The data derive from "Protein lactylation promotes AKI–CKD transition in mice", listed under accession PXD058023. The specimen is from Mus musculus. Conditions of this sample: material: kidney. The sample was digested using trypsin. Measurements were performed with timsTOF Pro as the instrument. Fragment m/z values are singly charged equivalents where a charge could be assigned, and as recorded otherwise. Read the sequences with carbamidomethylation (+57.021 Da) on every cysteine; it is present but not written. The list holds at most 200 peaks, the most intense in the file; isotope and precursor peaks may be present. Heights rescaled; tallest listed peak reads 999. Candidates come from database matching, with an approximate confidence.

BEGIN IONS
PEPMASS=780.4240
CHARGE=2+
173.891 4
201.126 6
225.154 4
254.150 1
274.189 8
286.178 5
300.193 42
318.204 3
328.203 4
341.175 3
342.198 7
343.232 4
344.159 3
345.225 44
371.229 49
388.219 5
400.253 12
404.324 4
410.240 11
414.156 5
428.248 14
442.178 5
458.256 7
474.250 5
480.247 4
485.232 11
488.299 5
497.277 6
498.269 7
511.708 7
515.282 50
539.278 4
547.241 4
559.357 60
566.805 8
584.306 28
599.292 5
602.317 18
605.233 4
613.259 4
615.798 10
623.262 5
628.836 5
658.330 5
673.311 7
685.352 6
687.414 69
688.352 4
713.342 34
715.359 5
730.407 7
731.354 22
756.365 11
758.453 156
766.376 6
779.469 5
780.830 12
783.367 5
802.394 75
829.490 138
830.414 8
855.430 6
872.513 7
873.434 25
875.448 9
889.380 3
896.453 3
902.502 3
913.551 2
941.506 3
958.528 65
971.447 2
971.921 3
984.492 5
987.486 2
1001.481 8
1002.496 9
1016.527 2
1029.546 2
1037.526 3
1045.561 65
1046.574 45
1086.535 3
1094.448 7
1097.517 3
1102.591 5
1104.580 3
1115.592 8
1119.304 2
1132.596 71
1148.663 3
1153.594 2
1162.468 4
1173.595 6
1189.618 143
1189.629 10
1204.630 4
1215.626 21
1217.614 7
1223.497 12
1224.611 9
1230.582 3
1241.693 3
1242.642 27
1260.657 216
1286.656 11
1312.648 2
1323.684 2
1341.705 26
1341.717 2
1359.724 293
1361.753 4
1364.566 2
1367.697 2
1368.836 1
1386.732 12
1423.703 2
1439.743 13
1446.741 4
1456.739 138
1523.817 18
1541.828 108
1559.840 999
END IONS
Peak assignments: [(1559.840, "precursor"), (1359.724, "y13"), (1260.657, "y12"), (758.453, "y6"), (1189.618, "y11"), (829.490, "y7"), (802.394, "b9"), (1132.596, "y10"), (687.414, "y5"), (958.528, "y8"), (1045.561, "y9"), (559.357, "y4"), (515.282, "b6"), (371.229, "b4"), (345.225, "y3"), (300.193, "b3"), (713.342, "b8-H2O"), (584.306, "b7-H2O"), (1242.642, "y12-H2O"), (1341.705, "y13-H2O"), (873.434, "b10"), (731.354, "b8"), (1215.626, "b12"), (602.317, "b7"), (428.248, "b5"), (400.253, "a5"), (410.240, "b5-H2O"), (1286.656, "b13"), (274.189, "y2"), (1001.481, "b11"), (566.805, "y10^2+"), (855.430, "b10-H2O"), (201.126, "b2"), (497.277, "b6-H2O"), (286.178, "K(+86.04)A internal"), (343.232, "a4"), (941.506, "y8-NH3")]
Candidates:
1. TVVAGSSEAAQK(+86.04)AVR (0.90)
Modifications: hydroxyisobutyrylation on K12 | Elemental formula: C65H114N20O24 | Calculated monoisotopic mass: 1558.8315 Da | Mass error: +1.3 ppm | Intensity explained: 80% | Bonds covered: 12 of 14 | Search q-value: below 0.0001 | Protein's organism: Mus musculus | Neutral mass: 1558.833 Da